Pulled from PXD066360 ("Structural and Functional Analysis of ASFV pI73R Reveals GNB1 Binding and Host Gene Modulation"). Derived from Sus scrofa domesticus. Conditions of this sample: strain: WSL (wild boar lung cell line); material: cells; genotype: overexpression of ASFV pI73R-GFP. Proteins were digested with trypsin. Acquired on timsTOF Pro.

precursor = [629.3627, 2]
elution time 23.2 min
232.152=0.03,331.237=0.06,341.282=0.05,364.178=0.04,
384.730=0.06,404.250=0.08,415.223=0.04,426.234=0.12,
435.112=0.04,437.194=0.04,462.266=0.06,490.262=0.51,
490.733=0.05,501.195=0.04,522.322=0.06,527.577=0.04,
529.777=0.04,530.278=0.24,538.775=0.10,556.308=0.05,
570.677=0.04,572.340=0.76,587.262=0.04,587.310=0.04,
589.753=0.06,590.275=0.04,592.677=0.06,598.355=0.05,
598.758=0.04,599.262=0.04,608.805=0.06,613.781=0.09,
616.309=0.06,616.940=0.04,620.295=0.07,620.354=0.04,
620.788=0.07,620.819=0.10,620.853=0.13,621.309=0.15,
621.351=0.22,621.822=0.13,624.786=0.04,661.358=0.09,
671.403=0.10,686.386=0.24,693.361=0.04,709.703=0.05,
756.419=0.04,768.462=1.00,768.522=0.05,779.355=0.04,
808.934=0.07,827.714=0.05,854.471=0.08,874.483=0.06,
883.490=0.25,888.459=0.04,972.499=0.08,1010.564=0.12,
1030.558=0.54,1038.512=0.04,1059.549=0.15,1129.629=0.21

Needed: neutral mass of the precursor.
That works out to 1256.711 Da: (m/z − 1.00728) × 2.

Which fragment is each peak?
y4 at 404.25, y6 +PA at 572.34, y7 +V at 671.40, y8 +P at 768.46, y8++ at 384.73, y9 +D at 883.49, y10 +F at 1030.56, y11 +V at 1129.63, b4 at 490.26, b5 +P at 587.31, b6 +V at 686.39, b8 +PA at 854.47, b10 +GV at 1010.56, b11++ +T at 556.31, parent-H2O++ at 620.35, parent-NH3++ at 620.85, internal-PAGVT at 426.23

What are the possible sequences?
KVFDPVPAGVTK, confident, 99%

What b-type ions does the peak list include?
b4, b5, b6, b8, b10 and b11.

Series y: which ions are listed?
y4, y6, y7, y8, y9, y10 and y11.

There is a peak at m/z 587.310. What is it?
What appears at m/z 587.310 is b5, namely the first 5 residues (KVFDP), charge 1+.

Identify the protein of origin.
ATP-dependent RNA helicase A (DHX9, A0A8D1SV51), residues 693 to 704 (shared; other genes: 2).